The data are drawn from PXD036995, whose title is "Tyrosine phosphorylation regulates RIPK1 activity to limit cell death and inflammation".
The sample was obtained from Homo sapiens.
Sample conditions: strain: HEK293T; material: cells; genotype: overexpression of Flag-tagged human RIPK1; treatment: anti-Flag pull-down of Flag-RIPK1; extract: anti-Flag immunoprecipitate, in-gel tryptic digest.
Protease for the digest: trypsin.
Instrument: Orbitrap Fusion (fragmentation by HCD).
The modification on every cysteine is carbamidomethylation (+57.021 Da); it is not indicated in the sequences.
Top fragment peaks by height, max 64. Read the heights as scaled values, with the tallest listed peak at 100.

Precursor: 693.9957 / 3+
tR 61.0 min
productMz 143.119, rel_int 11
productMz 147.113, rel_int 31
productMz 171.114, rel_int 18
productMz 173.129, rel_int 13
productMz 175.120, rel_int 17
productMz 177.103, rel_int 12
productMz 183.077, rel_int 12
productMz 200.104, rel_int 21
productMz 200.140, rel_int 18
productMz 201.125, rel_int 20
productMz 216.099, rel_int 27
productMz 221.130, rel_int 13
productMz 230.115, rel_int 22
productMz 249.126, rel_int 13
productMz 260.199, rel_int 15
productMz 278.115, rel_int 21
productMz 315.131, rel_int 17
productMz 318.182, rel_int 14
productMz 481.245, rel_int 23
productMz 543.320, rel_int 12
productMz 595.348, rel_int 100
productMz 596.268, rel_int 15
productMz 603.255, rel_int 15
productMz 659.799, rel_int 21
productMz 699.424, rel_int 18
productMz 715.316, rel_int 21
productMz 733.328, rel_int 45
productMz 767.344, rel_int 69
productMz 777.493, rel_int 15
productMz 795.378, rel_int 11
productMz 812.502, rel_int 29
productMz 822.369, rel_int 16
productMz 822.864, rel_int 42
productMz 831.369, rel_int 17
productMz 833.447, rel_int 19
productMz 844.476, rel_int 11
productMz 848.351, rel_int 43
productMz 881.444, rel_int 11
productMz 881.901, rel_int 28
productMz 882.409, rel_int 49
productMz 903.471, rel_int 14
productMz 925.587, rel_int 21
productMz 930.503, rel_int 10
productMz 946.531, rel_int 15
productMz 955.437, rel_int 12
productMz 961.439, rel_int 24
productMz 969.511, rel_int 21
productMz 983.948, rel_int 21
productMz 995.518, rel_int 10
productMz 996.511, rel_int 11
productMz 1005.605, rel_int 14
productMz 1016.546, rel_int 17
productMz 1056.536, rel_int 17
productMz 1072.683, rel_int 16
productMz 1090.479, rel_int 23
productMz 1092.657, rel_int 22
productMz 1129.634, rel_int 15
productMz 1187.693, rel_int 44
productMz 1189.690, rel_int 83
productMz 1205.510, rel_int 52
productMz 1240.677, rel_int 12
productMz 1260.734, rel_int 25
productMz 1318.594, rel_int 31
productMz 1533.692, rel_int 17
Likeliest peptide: LGFTQSQIDEIDHDYE(me)R, 65% / LGFTQSQIDEIDHD(me)YER, 15% / anything else, 20%
The site of the modification is ambiguous.
Protein's organism: Homo sapiens; Measured neutral mass: 2078.965 Da
Marked peaks under the best match:
productMz 143.119, rel_int 11, id a2
productMz 147.113, rel_int 31, id ?
productMz 171.114, rel_int 18, id b2
productMz 173.129, rel_int 13, id ?
productMz 175.120, rel_int 17, id y1
productMz 177.103, rel_int 12, id ?
productMz 183.077, rel_int 12, id ?
productMz 200.104, rel_int 21, id ?
productMz 200.140, rel_int 18, id ?
productMz 201.125, rel_int 20, id ?
productMz 216.099, rel_int 27, id ?
productMz 221.130, rel_int 13, id ?
productMz 230.115, rel_int 22, id ?
productMz 249.126, rel_int 13, id ?
productMz 260.199, rel_int 15, id ?
productMz 278.115, rel_int 21, id ?
productMz 315.131, rel_int 17, id ?
productMz 318.182, rel_int 14, id b3
productMz 481.245, rel_int 23, id y3
productMz 543.320, rel_int 12, id ?
productMz 595.348, rel_int 100, id ?
productMz 596.268, rel_int 15, id y4
productMz 603.255, rel_int 15, id y9++
productMz 659.799, rel_int 21, id y10++
productMz 699.424, rel_int 18, id ?
productMz 715.316, rel_int 21, id y5-H2O
productMz 733.328, rel_int 45, id y5
productMz 767.344, rel_int 69, id y12++
productMz 777.493, rel_int 15, id ?
productMz 795.378, rel_int 11, id ?
productMz 812.502, rel_int 29, id ?
productMz 822.369, rel_int 16, id y13-H2O++
productMz 822.864, rel_int 42, id y13-NH3++
productMz 831.369, rel_int 17, id y13++
productMz 833.447, rel_int 19, id ?
productMz 844.476, rel_int 11, id ?
productMz 848.351, rel_int 43, id y6
productMz 881.444, rel_int 11, id ?
productMz 881.901, rel_int 28, id b15++
productMz 882.409, rel_int 49, id b15++ isotope
productMz 903.471, rel_int 14, id ?
productMz 925.587, rel_int 21, id ?
productMz 930.503, rel_int 10, id ?
productMz 946.531, rel_int 15, id ?
productMz 955.437, rel_int 12, id y15++
productMz 961.439, rel_int 24, id y7
productMz 969.511, rel_int 21, id ?
productMz 983.948, rel_int 21, id y16++
productMz 995.518, rel_int 10, id ?
productMz 996.511, rel_int 11, id ?
productMz 1005.605, rel_int 14, id ?
productMz 1016.546, rel_int 17, id ?
productMz 1056.536, rel_int 17, id ?
productMz 1072.683, rel_int 16, id ?
productMz 1090.479, rel_int 23, id y8
productMz 1092.657, rel_int 22, id ?
productMz 1129.634, rel_int 15, id ?
productMz 1187.693, rel_int 44, id ?
productMz 1189.690, rel_int 83, id ?
productMz 1205.510, rel_int 52, id y9
productMz 1240.677, rel_int 12, id ?
productMz 1260.734, rel_int 25, id ?
productMz 1318.594, rel_int 31, id y10
productMz 1533.692, rel_int 17, id y12